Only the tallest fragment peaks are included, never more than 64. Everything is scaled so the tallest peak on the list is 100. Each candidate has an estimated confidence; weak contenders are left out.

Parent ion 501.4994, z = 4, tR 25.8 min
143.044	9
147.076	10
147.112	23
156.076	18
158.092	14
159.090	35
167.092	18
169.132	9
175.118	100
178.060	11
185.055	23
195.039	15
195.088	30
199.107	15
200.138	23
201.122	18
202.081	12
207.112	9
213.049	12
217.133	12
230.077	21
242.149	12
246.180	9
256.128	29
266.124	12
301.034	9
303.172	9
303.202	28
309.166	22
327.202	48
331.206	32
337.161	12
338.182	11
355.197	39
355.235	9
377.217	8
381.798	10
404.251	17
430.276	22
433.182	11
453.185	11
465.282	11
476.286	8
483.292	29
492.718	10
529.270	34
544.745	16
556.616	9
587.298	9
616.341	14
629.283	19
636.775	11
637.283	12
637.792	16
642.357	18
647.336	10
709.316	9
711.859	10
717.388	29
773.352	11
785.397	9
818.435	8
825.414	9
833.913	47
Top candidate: AAGHPFEGRHPETGEVGVR - very high
Mods: none
Elemental formula: C86H131N29O27
Matched intensity: 30%
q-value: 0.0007
Measured neutral mass: 2001.968 Da
Annotated peaks: 158.092 = y1-NH3, 175.118 = y1, 266.124 = internal AGH, 309.166 = a4, 331.206 = y3, 337.161 = b4, 430.276 = y4, 616.341 = y6, 647.336 = y12++, 711.859 = y13++, 717.388 = y7, 785.397 = y14++, 825.414 = y15-NH3++, 833.913 = y15++

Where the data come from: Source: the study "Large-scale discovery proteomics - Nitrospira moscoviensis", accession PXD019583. Sample species: Nitrospira moscoviensis. Conditions of this sample: run type: fraction series; strain: M-1; genome: NZ_CP011801.1; material: cells; medium: NOB mineral salts medium with nitrite; setting: membrane bioreactor, steady state; extract: soluble protein fraction, high pH reversed-phase fractionated; fraction: high pH fraction 3. The digest was prepared with trypsin. Run on Q Exactive.